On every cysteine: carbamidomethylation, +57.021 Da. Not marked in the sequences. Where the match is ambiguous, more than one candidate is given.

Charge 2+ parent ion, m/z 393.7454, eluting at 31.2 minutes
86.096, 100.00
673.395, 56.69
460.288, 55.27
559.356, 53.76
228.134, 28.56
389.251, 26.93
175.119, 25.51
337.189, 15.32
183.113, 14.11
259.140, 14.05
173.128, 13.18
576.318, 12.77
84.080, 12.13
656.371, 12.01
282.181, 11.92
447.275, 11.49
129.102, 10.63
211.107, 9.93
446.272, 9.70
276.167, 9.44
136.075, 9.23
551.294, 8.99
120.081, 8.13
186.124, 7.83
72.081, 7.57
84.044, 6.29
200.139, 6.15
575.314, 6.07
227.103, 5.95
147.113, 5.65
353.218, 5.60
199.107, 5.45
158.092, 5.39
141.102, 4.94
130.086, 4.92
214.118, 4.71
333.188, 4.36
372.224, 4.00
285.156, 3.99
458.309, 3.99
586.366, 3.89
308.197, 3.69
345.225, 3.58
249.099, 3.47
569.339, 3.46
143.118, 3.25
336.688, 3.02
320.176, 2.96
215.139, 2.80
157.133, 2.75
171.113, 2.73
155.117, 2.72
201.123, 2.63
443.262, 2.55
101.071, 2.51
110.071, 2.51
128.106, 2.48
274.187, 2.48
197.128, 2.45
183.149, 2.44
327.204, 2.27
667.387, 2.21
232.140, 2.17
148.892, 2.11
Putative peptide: INVAITR
How sure: probable
Modifications: none; Monoisotopic mass: 785.4759 Da; Bonds covered: 6 of 6; Measured neutral mass: 785.476 Da; Order not shown by the fragments: none
Fragment annotation: 72.081 [imm. V]; 86.096 [imm. L/I]; 143.118 [int VA-CO]; 158.092 [y(1)-NH3]; 171.113 [int VA]; 175.119 [y(1)]; 186.124 [int NV-CO]; 197.128 [int IT-H2O]; 200.139 [a(2)]; 211.107 [b(2)-NH3]; 214.118 [int NV]; 215.139 [int IT]; 228.134 [b(2)]; 259.140 [y(2)-NH3]; 276.167 [y(2)]; 285.156 [int NVA]; 327.204 [b(3)]; 372.224 [y(3)-NH3]; 389.251 [y(3)]; 443.262 [y(4)-NH3]; 460.288 [y(4)]; 559.356 [y(5)]; 656.371 [y(6)-NH3]; 673.395 [y(6)]

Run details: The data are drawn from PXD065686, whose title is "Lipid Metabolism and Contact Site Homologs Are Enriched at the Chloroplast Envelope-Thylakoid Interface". The sample was sourced from Lathyrus oleraceus. Conditions of this sample: material: chloroplast membrane fraction; extract: sucrose gradient membrane fraction, in-gel tryptic digest. The digesting enzyme was trypsin. Recorded on Orbitrap Eclipse.